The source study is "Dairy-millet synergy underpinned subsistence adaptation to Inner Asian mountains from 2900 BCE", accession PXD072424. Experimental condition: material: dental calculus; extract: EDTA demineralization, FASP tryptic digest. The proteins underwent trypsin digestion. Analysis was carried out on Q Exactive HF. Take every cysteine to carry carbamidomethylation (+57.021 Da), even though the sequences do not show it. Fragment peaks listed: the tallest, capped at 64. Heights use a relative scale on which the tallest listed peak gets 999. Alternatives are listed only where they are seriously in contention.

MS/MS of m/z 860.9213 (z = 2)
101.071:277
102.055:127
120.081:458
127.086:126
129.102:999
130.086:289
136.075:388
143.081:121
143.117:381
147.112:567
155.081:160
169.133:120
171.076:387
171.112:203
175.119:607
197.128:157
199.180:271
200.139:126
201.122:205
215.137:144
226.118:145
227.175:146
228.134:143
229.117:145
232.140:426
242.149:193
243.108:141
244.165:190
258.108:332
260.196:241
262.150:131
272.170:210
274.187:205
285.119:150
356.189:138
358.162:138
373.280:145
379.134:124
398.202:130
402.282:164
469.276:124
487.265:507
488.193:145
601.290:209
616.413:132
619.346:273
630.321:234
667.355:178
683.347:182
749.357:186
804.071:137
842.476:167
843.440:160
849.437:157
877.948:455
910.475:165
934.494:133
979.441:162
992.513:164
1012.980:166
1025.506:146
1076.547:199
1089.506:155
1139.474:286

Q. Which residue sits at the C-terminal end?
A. Arginine, i.e. R.

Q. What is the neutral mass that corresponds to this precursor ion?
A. Using (m/z − 1.00728) × 2, the mass is 1719.828 Da.

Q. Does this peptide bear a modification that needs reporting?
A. Yes. Mods: deamidation on N10.

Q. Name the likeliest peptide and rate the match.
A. IIQNICTEFN(+0.98)SQPR
Confidence in the match: 95%
Next best: n/a

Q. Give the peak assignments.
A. 101.071 [Q immonium]; 102.055 [E immonium]; 120.081 [F immonium]; 175.119 [y1]; 199.180 [a2]; 227.175 [b2]; 272.170 [y2]; 469.276 [b4]; 487.265 [y4]; 749.357 [y6]; 843.440 [b7]; 979.441 [y8]; 1139.474 [y9]